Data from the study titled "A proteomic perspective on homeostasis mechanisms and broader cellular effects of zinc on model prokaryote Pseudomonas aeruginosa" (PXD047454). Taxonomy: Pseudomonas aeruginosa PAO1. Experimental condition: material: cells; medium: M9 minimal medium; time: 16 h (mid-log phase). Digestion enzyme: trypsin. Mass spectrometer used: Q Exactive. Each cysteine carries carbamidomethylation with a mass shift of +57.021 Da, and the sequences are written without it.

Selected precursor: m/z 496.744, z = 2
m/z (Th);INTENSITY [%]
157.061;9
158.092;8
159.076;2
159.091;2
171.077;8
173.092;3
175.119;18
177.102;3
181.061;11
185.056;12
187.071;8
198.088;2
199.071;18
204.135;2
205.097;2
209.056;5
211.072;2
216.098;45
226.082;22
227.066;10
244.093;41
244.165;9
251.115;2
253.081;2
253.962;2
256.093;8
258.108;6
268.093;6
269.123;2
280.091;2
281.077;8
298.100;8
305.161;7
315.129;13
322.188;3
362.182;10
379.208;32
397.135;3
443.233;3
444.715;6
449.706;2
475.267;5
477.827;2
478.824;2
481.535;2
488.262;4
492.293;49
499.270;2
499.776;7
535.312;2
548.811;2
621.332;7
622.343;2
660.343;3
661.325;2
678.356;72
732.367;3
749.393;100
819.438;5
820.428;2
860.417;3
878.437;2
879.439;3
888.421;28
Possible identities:
#1 NEAGELGFR (99%)
Observed mass: 991.473 Da
Peak annotations: 158.092 -> y(1)-17, 159.076 -> GE-28 internal, 175.119 -> y(1), 177.102 -> GF-28 internal, 187.071 -> GE internal, 205.097 -> GF internal, 216.098 -> a(2), 226.082 -> b(2)-18, 227.066 -> b(2)-17, 244.093 -> b(2), 258.108 -> EAG internal, 298.100 -> b(3)-17, 305.161 -> y(2)-17, 315.129 -> b(3), 322.188 -> y(2), 362.182 -> y(3)-17, 379.208 -> y(3), 475.267 -> y(4)-17, 492.293 -> y(4), 621.332 -> y(5), 660.343 -> y(6)-18, 661.325 -> y(6)-17, 678.356 -> y(6), 732.367 -> y(7)-17, 749.393 -> y(7), 878.437 -> y(8)